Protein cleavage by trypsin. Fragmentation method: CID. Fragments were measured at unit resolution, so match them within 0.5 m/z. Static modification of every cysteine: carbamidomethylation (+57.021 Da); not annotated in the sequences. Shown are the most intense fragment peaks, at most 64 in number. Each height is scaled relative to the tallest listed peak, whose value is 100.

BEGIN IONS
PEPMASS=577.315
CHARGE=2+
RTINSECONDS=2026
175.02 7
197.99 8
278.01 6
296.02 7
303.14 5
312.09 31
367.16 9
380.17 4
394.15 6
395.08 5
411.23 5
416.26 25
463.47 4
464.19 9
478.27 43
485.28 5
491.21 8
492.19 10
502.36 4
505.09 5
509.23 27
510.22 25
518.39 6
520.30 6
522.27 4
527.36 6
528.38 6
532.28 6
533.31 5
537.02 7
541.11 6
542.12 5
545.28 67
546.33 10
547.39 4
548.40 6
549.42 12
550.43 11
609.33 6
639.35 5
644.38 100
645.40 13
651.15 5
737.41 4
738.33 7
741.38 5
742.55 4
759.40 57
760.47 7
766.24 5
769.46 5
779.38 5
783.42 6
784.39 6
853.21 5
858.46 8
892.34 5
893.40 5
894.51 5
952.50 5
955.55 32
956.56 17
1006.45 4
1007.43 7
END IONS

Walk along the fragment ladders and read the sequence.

Precursor m/z = 577.315, charge = 2+, neutral mass = 1152.615 Da.

y-ion ladder, read starting at the C-terminus, from H2O plus a proton (19.018):
y1 175.02: +156.00 = R
y2 303.14: +128.12 = K/Q
y3 416.26: +113.12 = L/I
y4 545.28: +129.02 = E
y5 644.38: +99.10 = V
y6 759.40: +115.02 = D
y7 858.46: +99.06 = V
y8 955.55: +97.09 = P
Gap from the last y ion to MH+: 198.07 = a gap (could be P + T, or V + V, in either order)

b series read N-terminus first; origin at a proton (1.007):
b ion 296.02: +295.01 = unidentified residues
b ion 510.22: +214.20 = a gap (could be D + V, or L/I + T, in either order)
b ion 609.33: +99.11 = V
b ion 738.33: +129.00 = E
From the last b ion to the whole peptide (MH+, less water): 397.28 = unidentified residues

Reading, N- to C-terminus: [gap 198.07]PVDVEL(K/Q)R (unresolved stretches are given as masses). Read L as L or I.

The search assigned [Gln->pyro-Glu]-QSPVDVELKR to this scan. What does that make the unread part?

[Gln->pyro-Glu]-QS accounts for the 198.07 gap (calc. 198.064).
Calculated mass 1152.614 Da; observed 1152.615 Da.

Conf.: 99%
Matched peaks:
  175.02 y1+
  278.01 b3-H2O+
  296.02 b3+
  303.14 y2+
  367.16 a4+
  380.17 y6++
  416.26 y3+
  478.27 y8++
  492.19 b5-H2O+
  510.22 b5+
  527.36 y4-H2O+
  545.28 y4+
  546.33 y4+ iso1
  609.33 b6+
  644.38 y5+
  645.40 y5+ iso1
  738.33 b7+
  741.38 y6-H2O+
  759.40 y6+
  760.47 y6+ iso1
  858.46 y7+
  955.55 y8+
  956.56 y8+ iso1